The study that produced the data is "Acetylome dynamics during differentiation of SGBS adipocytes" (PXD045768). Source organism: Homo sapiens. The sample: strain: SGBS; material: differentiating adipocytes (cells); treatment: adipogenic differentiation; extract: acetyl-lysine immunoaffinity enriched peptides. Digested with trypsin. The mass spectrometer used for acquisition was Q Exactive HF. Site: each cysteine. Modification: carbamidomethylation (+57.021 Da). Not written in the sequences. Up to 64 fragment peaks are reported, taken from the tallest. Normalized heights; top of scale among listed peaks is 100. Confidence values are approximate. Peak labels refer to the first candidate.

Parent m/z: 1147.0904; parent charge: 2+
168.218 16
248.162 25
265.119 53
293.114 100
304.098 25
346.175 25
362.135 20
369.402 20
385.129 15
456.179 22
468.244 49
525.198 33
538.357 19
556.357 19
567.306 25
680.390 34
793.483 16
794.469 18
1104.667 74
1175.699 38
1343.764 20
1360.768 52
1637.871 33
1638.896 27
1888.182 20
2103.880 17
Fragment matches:
y2: 248.162
y4: 468.244
y5: 567.306
y6: 680.390
y7: 793.483
y10: 1104.667
y11: 1175.699
y13: 1360.768
y15: 1637.871
b2: 293.114
b3: 456.179
y13-NH3: 1343.764
b4-H2O: 525.198
a2: 265.119
int PLTLL: 538.357
Sequence: YEYSINYGQAPLTLLVGYTK
Confidence: 0.99
Formula: C108H161N23O32
Calculated mass: 2292.1678 Da
Bonds covered: 11 of 19
From protein: Vitamin D-binding protein (GC, Q3MHN5)
Neutral mass: 2292.166 Da